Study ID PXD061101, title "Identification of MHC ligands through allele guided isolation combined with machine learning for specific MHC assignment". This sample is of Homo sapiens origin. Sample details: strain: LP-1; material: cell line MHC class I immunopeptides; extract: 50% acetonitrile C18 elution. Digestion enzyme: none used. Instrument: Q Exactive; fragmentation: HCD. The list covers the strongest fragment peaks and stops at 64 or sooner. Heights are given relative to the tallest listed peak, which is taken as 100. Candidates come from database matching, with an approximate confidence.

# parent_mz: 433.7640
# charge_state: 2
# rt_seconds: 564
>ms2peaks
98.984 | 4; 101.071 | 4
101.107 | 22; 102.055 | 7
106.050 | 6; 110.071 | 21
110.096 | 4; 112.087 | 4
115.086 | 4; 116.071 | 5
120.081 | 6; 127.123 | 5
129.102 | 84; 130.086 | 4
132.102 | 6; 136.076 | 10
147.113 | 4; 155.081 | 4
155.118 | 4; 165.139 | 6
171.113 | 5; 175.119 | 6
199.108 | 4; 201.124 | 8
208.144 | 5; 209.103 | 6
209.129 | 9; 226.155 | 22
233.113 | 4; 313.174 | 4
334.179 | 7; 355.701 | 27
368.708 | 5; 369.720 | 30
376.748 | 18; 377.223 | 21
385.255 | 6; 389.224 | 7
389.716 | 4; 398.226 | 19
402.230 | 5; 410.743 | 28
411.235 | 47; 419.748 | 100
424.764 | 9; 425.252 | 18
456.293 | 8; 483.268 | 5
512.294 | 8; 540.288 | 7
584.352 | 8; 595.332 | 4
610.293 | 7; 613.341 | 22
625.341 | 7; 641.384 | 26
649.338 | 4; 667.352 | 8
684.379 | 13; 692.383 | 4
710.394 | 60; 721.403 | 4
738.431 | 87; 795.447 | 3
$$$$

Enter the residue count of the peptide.
8 residues long.

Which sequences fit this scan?
KPGQAPRL, 99%

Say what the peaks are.
101.071 imm(Q) | 101.107 a1+ | 112.087 imm(R-NH3) | 132.102 y1+ | 208.144 b2-H2O+ | 209.129 b2-NH3+ | 226.155 b2+ | 369.720 y7++ | 385.255 y3+ | 411.235 b4+ | 424.764 p-H2O++ | 425.252 p-NH3++ | 456.293 y4+ | 584.352 y5+ | 721.403 y7-NH3+ | 738.431 y7+

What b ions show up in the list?
b2 and b4.